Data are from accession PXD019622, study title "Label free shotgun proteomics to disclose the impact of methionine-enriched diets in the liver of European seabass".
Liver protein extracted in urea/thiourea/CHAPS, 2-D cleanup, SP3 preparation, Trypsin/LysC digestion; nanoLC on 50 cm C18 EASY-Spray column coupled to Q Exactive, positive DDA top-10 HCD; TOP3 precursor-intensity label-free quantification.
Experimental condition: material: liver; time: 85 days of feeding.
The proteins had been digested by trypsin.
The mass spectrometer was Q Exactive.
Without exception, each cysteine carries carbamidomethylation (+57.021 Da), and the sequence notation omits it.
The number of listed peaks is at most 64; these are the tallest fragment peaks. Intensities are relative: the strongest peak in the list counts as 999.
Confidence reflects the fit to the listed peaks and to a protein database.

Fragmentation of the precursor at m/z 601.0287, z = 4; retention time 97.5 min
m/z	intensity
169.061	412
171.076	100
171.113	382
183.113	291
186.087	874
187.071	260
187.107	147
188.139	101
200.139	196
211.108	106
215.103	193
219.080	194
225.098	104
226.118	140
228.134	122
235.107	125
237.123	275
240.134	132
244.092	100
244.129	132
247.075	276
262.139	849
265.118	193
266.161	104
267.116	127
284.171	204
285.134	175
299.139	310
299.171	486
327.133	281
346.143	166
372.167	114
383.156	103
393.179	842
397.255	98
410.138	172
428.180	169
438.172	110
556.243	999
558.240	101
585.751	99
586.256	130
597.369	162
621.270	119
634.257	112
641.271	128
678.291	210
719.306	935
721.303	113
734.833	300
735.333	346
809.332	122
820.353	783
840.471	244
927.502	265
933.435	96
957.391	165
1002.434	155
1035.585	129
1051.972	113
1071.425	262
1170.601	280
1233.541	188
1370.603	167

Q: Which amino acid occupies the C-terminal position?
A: K, that is, lysine.

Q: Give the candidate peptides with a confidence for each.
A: LGQVDFSHFHGENLTYYMDK - confident

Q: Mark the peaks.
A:
262.139,y2 +DK
393.179,y3 +M
556.243,y4 +Y
719.306,y5 +Y
820.353,y6 +T
933.435,y7 +L
1233.541,y10 +GEN
1370.603,y11 +H
1002.434,y16++
1051.972,y17++ +V
171.113,b2 +LG
299.171,b3 +Q
734.833,b13++
244.129,y2-H2O
186.087,GQ internal
187.107,VD-CO internal
200.139,QV-CO internal
215.103,VD internal
219.080,MD-CO internal
225.098,SH internal
228.134,QV internal
235.107,FS internal
237.123,TY-CO internal
244.092,EN internal
247.075,MD internal
265.118,TY internal
285.134,HF internal
299.139,YY-CO internal
327.133,YY internal
372.167,FSH internal
410.138,YMD internal
428.180,TYY internal
438.172,HGEN internal
735.333,b13++ isotope
Further peaks fit a co-eluting peptide: ADVDMVDQSGWSLLHK/3 at m/z 600.96, with b2 187.071, y2 284.171, y3 397.255, y5 597.369, y7 840.471, y8 927.502